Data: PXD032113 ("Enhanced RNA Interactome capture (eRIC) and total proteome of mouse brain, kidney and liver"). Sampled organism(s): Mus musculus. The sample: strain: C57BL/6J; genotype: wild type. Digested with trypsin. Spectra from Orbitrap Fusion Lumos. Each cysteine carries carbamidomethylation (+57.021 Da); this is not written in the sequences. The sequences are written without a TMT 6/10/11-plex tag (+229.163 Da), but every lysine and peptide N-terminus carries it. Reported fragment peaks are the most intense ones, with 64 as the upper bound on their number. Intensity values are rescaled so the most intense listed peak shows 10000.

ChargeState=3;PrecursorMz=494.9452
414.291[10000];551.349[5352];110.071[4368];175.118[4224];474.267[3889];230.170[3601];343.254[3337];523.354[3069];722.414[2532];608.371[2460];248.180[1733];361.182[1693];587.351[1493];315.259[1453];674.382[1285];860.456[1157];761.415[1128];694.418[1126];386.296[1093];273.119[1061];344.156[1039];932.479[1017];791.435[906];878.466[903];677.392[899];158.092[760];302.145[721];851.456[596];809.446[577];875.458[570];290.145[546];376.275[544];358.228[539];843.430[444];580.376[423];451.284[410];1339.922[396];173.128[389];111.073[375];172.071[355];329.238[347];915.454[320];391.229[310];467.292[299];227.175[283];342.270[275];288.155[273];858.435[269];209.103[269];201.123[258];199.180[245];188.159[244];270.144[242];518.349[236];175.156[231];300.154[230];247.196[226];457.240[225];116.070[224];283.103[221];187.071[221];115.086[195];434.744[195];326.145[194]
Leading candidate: IAHGNSSIIADR 99%
Modified residues: only the fixed ones | Molecular formula: C60[13C]4H108N19[15N]O20 | Observed mass: 1481.814 Da | Termini: one end was not made by the enzyme | Order not fixed by the main ion series: none
Explained peaks: 414.291 b2+, 551.349 b3+, 110.071 imm. H, 175.118 y1+, 474.267 y4+, 230.170 whole tag, 343.254 b1+, 523.354 a3+, 722.414 b5+, 608.371 b4+, 361.182 y3+, 587.351 y5+, 315.259 a1+, 674.382 y6+, 761.415 y7+, 694.418 a5+, 386.296 a2+, 273.119 y2-NH3+, 344.156 y3-NH3+, 932.479 y9+, 791.435 b6-H2O+, 878.466 b7-H2O+, 158.092 y1-NH3+, 809.446 b6+, 875.458 y8+, 290.145 y2+, 580.376 a4+, 173.128 internal SI-CO, 111.073 imm. H isotope, 172.071 internal GN, 915.454 y9-NH3+, 227.175 internal II, 288.155 internal SSI, 858.435 y8-NH3+, 209.103 internal AH, 201.123 internal SI, 199.180 internal II-CO, 270.144 internal SSI-H2O, 300.154 internal IAD, 457.240 y4-NH3+, 187.071 internal AD